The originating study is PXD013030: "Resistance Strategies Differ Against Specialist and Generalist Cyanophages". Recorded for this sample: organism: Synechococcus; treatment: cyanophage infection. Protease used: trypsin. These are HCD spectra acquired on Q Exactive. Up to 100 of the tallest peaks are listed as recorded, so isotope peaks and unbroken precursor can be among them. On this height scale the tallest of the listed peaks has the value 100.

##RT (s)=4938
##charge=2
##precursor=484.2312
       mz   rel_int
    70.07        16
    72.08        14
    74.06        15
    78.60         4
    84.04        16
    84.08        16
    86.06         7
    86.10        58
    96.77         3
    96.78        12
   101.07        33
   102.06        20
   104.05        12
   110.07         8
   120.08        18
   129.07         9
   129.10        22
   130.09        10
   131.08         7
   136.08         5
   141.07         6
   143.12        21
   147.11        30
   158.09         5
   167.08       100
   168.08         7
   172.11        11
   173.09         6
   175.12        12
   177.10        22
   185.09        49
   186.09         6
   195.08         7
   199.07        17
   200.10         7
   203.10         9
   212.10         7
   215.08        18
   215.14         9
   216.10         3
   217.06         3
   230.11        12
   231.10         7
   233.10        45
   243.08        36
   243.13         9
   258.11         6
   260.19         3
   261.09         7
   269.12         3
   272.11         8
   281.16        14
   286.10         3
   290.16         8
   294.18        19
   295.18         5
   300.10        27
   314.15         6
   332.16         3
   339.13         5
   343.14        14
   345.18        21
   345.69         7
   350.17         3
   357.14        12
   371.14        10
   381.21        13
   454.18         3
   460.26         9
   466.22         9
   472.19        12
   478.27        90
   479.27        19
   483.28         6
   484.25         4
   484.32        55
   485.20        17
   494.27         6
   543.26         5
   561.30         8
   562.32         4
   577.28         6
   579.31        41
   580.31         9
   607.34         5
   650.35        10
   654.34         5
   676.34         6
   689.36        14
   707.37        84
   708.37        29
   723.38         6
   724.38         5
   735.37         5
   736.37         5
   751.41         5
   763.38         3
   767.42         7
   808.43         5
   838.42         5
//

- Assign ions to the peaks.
  70.07: imm. P | 74.06: imm. T | 84.04: imm. E-H2O | 84.08: imm. K-NH3 | 101.07: GA-CO internal | 102.06: a(1) | 104.05: imm. M | 120.08: imm. F | 129.07: GA internal | 129.10: y(1)-H2O | 130.09: y(1)-NH3 | 147.11: y(1) | 167.08: PS-H2O internal | 168.08: PS-H2O internal M+1 | 173.09: AT internal | 185.09: PS internal | 212.10: GAT-H2O internal | 230.11: GAT internal | 233.10: a(2) | 243.08: b(2)-H2O | 261.09: b(2) | 281.16: y(5)-H2O²⁺ | 290.16: y(5)²⁺ | 294.18: y(2) | 295.18: y(2) M+1 | 300.10: b(3)-H2O | 314.15: PSF-H2O internal | 332.16: PSF internal | 345.18: y(7)-H2O²⁺ | 345.69: y(7)-H2O²⁺ M+1 | 371.14: b(4)-H2O | 381.21: y(3) | 460.26: y(4)-H2O | 472.19: b(5)-H2O | 478.27: y(4) | 479.27: y(4) M+1 | 561.30: y(5)-H2O | 579.31: y(5) | 580.31: y(5) M+1 | 650.35: y(6) | 689.36: y(7)-H2O | 707.37: y(7) | 708.37: y(7) M+1 | 838.42: y(8)

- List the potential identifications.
  EMGATPSFK - 99%

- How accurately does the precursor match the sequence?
  Compared with the calculated m/z (484.2313), the error amounts to -0.2 ppm.

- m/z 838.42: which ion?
  That's y(8) at m/z 838.42, in other words the last 8 residues (MGATPSFK), charge 1+.